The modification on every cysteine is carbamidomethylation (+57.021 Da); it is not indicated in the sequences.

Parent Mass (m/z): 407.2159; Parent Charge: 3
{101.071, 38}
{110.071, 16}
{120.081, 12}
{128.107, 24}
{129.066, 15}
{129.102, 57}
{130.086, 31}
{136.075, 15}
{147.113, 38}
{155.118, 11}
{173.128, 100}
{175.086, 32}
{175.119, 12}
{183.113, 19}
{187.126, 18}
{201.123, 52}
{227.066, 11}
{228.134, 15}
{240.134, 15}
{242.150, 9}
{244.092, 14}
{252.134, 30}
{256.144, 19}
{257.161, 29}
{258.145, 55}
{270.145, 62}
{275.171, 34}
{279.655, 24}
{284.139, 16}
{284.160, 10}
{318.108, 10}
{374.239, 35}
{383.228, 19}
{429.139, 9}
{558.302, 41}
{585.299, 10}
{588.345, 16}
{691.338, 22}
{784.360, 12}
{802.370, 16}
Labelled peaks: y1 at 147.113, y2 at 275.171, y3 at 374.239, y5 at 691.338, b2 at 201.123, y1-H2O at 129.102, y1-NH3 at 130.086, y2-H2O at 257.161, y2-NH3 at 258.145, y4-H2O at 558.302, y6-NH3 at 802.370, b2-H2O at 183.113, b3-H2O at 270.145, b4-H2O at 383.228, a2 at 173.128, int VQ at 228.134, int IQ at 242.150, int QD at 244.092, int DW[Oxidation] at 318.108, immonium Q at 101.071
Suggested sequence: VTSIQDW[Oxidation]VQK (prob. 75%) / something unlisted (prob. 25%)
Observed mass: 1218.626 Da

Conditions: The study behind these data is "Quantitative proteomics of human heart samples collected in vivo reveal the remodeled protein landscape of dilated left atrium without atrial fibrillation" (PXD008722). Taxon: Homo sapiens. Experimental condition: material: right atrium biopsy; clinical group: mitral valve regurgitation; fraction: 7. The proteins were cleaved with trypsin. Tandem mass spectra were obtained on Q Exactive by means of HCD fragmentation.